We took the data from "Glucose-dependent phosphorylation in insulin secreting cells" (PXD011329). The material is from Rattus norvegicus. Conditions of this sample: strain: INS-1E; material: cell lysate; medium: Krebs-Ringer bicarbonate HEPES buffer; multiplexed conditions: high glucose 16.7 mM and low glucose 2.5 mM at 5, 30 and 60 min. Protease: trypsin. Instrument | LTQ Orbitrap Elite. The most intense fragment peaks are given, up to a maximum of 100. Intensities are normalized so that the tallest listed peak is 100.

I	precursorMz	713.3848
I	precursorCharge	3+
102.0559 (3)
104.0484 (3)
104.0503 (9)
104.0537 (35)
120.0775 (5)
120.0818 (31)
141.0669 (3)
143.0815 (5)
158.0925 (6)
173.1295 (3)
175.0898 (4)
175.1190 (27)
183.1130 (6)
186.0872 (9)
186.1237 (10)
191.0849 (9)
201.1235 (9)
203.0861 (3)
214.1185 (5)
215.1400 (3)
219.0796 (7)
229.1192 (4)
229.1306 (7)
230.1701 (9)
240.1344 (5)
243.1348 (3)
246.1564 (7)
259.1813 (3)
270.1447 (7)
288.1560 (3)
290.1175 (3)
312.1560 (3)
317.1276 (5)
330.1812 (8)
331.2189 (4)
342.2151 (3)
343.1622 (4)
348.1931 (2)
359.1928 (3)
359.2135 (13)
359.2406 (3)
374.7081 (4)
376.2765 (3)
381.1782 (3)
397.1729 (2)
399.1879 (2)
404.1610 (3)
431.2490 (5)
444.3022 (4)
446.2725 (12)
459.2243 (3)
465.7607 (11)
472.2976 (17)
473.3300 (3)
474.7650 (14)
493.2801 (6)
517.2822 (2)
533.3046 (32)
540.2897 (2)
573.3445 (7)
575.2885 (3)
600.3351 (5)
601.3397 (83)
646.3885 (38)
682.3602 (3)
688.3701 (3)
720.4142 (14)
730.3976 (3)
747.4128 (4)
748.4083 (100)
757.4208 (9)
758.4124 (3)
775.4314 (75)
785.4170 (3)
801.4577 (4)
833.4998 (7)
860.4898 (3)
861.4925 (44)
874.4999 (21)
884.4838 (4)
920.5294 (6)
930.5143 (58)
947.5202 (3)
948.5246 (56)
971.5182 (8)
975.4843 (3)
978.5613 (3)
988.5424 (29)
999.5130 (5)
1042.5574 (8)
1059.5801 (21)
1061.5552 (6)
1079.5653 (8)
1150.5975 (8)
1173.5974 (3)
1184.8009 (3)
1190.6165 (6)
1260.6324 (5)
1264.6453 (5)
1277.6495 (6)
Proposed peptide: (+229.16)-ELEFLSMANVELSSLAR
Est. probability: 99%
PTMs: a TMT 6/10/11-plex tag on the N-terminus
Precursor mass error: +1.6 ppm
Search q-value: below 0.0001
Order not fixed by the main ion series: none
Peaks accounted for: 102.0559 = imm. E, 104.0537 = imm. M, 120.0818 = imm. F, 158.0925 = y1-NH3, 173.1295 = int(LS-CO), 175.0898 = int(MA-CO), 175.1190 = y1, 183.1130 = int(LS-H2O), 186.0872 = int(AN), 186.1237 = int(NV-CO), 191.0849 = int(SM-CO), 201.1235 = int(LS), 203.0861 = int(MA), 214.1185 = int(NV), 215.1400 = int(LE-CO), 219.0796 = int(SM), 229.1192 = int(VE), 229.1306 = y2-NH3, 230.1701 = cleaved tag, 243.1348 = int(LE), 246.1564 = y2, 270.1447 = int(LSS-H2O), 288.1560 = int(LSS), 290.1175 = int(SMA), 317.1276 = int(MAN), 330.1812 = int(FLS-H2O), 331.2189 = a1, 342.2151 = y3-NH3, 343.1622 = int(NVE), 348.1931 = int(FLS), 359.1928 = int(SSLA), 359.2135 = b1, 359.2406 = y3, 404.1610 = int(SMAN), 444.3022 = a2, 446.2725 = y4, 472.2976 = b2, 533.3046 = y5, 573.3445 = a3, 601.3397 = b3, 646.3885 = y6, 720.4142 = a4, 730.3976 = b4-H2O, 748.4083 = b4, 757.4208 = y7-H2O, 758.4124 = y7-NH3, 775.4314 = y7, 833.4998 = a5, 861.4925 = b5, 874.4999 = y8, 920.5294 = a6, 930.5143 = b6-H2O, 948.5246 = b6, 971.5182 = y9-NH3, 988.5424 = y9, 1042.5574 = y10-NH3, 1059.5801 = y10, 1061.5552 = b7-H2O, 1079.5653 = b7, 1150.5975 = b8, 1173.5974 = y11-NH3, 1190.6165 = y11, 1260.6324 = y12-NH3, 1264.6453 = b9, 1277.6495 = y12